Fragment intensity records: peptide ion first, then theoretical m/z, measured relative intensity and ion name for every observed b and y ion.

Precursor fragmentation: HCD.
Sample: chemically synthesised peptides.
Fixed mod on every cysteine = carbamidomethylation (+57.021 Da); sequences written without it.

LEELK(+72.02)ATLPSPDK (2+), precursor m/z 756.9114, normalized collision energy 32
147.113 [5] <y1>
243.134 [32] <b2>
262.140 [3] <y2>
359.193 [17] <y3>
372.177 [22] <b3>
446.225 [3] <y4>
485.261 [5] <b4>
514.785 [2] <y9²⁺>
543.277 [33] <y5>
571.327 [1] <y10²⁺>
635.848 [1] <y11²⁺>
656.361 [9] <y6>
685.377 [1] <b5>
756.414 [3] <b6>
757.409 [100] <y7>
828.446 [26] <y8>
857.461 [1] <b7>
970.546 [1] <b8>
1028.562 [13] <y9>
1067.598 [1] <b9>
1141.646 [5] <y10>
1270.689 [4] <y11>
1399.731 [1] <y12>

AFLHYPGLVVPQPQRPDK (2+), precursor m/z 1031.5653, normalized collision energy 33
147.113 [4] <y1>
219.113 [5] <b2>
469.256 [42] <b4>
632.319 [29] <b5>
899.477 [5] <b8>
965.516 [24] <y8>
1064.585 [7] <y9>
1163.653 [12] <y10>
1430.811 [100] <y13>
1593.875 [14] <y14>

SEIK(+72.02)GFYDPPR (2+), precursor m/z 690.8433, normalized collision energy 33
175.119 [11] <y1>
217.082 [24] <b2>
272.172 [2] <y2>
330.166 [4] <b3>
369.224 [100] <y3>
449.221 [1] <b7²⁺>
484.251 [2] <y4>
526.264 [2] <y8²⁺>
530.282 [2] <b4>
582.806 [1] <y9²⁺>
587.304 [1] <b5>
647.315 [4] <y5>
734.372 [1] <b6>
794.383 [5] <y6>
851.405 [42] <y7>
1051.521 [19] <y8>
1164.605 [6] <y9>

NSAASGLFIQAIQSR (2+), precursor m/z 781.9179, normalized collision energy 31
202.082 [82] <b2>
262.151 [22] <y2>
273.119 [96] <b3>
344.156 [32] <b4>
390.210 [31] <y3>
408.240 [1] <y7²⁺>
431.188 [5] <b5>
481.775 [1] <y8²⁺>
503.294 [23] <y4>
574.331 [41] <y5>
601.294 [16] <b7>
702.389 [75] <y6>
748.362 [4] <b8>
815.473 [60] <y7>
861.446 [1] <b9>
962.542 [100] <y8>
1075.626 [37] <y9>
1132.647 [56] <y10>
1219.679 [74] <y11>
1290.716 [48] <y12>
1361.754 [5] <y13>

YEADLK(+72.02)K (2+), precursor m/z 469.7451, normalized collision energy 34
147.113 [95] <y1>
293.113 [31] <b2>
347.229 [100] <y2>
388.213 [10] <y6²⁺>
460.313 [29] <y3>
575.340 [11] <y4>
592.261 [3] <b5>
646.377 [68] <y5>
775.420 [37] <y6>

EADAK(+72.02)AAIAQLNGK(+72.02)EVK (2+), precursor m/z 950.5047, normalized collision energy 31
147.113 [16] <y1>
201.087 [12] <b2>
246.181 [13] <y2>
316.114 [25] <b3>
375.224 [7] <y3>
457.235 [1] <b9²⁺>
521.264 [1] <b10²⁺>
575.340 [9] <y4>
587.267 [29] <b5>
632.361 [27] <y5>
634.828 [1] <b12²⁺>
657.375 [1] <y12²⁺>
658.304 [22] <b6>
729.341 [34] <b7>
746.404 [30] <y6>
757.433 [1] <y13²⁺>
763.396 [1] <b14²⁺>
827.918 [2] <b15²⁺>
842.425 [15] <b8>
859.488 [27] <y7>
877.452 [1] <b16²⁺>
913.463 [7] <b9>
987.547 [31] <y8>
1058.584 [100] <y9>
1171.668 [55] <y10>
1242.705 [66] <y11>
1313.742 [69] <y12>
1513.858 [14] <y13>
1699.922 [1] <y15>

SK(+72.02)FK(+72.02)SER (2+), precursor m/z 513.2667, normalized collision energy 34
175.119 [18] <y1>
288.155 [21] <b2>
304.162 [3] <y2>
369.693 [2] <y5²⁺>
391.194 [19] <y3>
435.224 [5] <b3>
469.751 [3] <y6²⁺>
591.310 [25] <y4>
722.372 [1] <b5>
738.378 [100] <y5>
938.494 [2] <y6>

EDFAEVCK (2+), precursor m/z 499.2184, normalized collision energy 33
147.113 [80] <y1>
245.077 [49] <b2>
307.143 [100] <y2>
406.212 [54] <y3>
463.182 [4] <b4>
535.254 [66] <y4>
606.292 [78] <y5>
753.360 [28] <y6>
868.387 [9] <y7>

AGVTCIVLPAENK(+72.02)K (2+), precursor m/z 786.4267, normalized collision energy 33
129.066 [1] <b2>
147.113 [4] <y1>
228.134 [8] <b3>
329.182 [9] <b4>
347.229 [7] <y2>
461.272 [11] <y3>
590.314 [7] <y4>
661.352 [4] <y5>
758.404 [100] <y6>
871.488 [36] <y7>
911.502 [3] <b9>
970.557 [37] <y8>
1083.641 [14] <y9>

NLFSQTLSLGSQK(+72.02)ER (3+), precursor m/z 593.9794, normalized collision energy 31
175.119 [44] <y1>
228.134 [38] <b2>
252.642 [1] <y3²⁺>
304.162 [11] <y2>
360.188 [10] <y5²⁺>
375.203 [20] <b3>
388.698 [1] <y6²⁺>
445.241 [6] <y7²⁺>
462.235 [13] <b4>
504.278 [41] <y3>
590.293 [7] <b5>
632.336 [11] <y4>
691.341 [19] <b6>
703.368 [5] <y12²⁺>
719.368 [23] <y5>
738.888 [1] <b13²⁺>
776.390 [100] <y6>
803.410 [1] <b14²⁺>
889.474 [28] <y7>
891.457 [7] <b8>
976.506 [55] <y8>
1004.541 [1] <b9>
1089.590 [4] <y9>
1148.595 [1] <b11>
1190.638 [2] <y10>
1405.728 [1] <y12>

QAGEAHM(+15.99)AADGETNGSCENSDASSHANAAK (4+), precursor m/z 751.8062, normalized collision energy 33
147.113 [29] <y1>
218.150 [40] <y2>
856.427 [66] <y9>
971.454 [56] <y10>
1058.486 [100] <y11>

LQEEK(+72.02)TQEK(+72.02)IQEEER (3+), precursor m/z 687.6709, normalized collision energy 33
175.119 [59] <y1>
242.150 [7] <b2>
304.162 [14] <y2>
433.204 [14] <y3>
502.256 [13] <y7²⁺>
562.247 [22] <y4>
690.305 [49] <y5>
803.389 [95] <y6>
974.461 [48] <y14²⁺>
1003.505 [100] <y7>